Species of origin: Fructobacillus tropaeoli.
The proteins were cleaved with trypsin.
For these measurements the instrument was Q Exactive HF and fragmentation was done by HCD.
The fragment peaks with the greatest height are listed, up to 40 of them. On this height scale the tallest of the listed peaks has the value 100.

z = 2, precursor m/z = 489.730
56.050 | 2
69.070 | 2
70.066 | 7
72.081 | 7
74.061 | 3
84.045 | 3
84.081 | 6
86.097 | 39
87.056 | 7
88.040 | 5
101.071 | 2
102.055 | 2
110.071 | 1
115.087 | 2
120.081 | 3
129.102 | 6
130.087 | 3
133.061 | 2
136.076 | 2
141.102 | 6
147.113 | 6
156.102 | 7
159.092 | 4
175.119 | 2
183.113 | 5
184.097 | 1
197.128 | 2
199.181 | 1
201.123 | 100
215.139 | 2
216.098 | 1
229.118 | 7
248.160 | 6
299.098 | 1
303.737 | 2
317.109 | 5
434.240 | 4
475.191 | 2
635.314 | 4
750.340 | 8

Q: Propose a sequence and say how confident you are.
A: DIDSNWTK [0.99]

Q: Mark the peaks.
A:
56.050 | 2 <unknown>
69.070 | 2 <unknown>
70.066 | 7 <unknown>
72.081 | 7 <unknown>
74.061 | 3 <imm(T)>
84.045 | 3 <unknown>
84.081 | 6 <imm(K-NH3)>
86.097 | 39 <imm(L/I)>
87.056 | 7 <imm(N)>
88.040 | 5 <a1>
101.071 | 2 <unknown>
102.055 | 2 <unknown>
110.071 | 1 <unknown>
115.087 | 2 <unknown>
120.081 | 3 <unknown>
129.102 | 6 <y1-H2O>
130.087 | 3 <y1-NH3>
133.061 | 2 <unknown>
136.076 | 2 <unknown>
141.102 | 6 <unknown>
147.113 | 6 <y1>
156.102 | 7 <unknown>
159.092 | 4 <imm(W)>
175.119 | 2 <unknown>
183.113 | 5 <unknown>
184.097 | 1 <unknown>
197.128 | 2 <unknown>
199.181 | 1 <unknown>
201.123 | 100 <a2>
215.139 | 2 <unknown>
216.098 | 1 <unknown>
229.118 | 7 <b2>
248.160 | 6 <y2>
299.098 | 1 <int. DSN-H2O>
303.737 | 2 <unknown>
317.109 | 5 <int. DSN>
434.240 | 4 <y3>
475.191 | 2 <unknown>
635.314 | 4 <y5>
750.340 | 8 <y6>

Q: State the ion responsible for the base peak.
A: m/z 201.123 corresponds to a2, i.e. the first 2 residues (DI), charge 1+, minus CO.

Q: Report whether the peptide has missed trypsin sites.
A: Zero missed sites.